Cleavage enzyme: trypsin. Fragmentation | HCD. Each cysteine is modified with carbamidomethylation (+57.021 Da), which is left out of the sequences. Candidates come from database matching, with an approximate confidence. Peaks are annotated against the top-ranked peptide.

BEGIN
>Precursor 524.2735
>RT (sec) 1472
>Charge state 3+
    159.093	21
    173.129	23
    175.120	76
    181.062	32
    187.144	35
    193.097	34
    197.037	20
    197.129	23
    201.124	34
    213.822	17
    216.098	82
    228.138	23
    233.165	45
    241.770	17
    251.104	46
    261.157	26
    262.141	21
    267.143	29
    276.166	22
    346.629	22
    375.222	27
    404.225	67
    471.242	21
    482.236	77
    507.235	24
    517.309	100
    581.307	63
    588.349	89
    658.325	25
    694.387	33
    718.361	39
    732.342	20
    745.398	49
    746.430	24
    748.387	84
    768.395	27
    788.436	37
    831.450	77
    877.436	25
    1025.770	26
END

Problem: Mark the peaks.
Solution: {"175.120": "y1", "276.166": "y2", "404.225": "y3", "482.236": "b5", "517.309": "y4", "581.307": "b6", "588.349": "y5", "694.387": "b7", "748.387": "y6", "877.436": "y7"}

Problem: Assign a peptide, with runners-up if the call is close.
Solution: SASHVVLECALQTR (confidence 99%)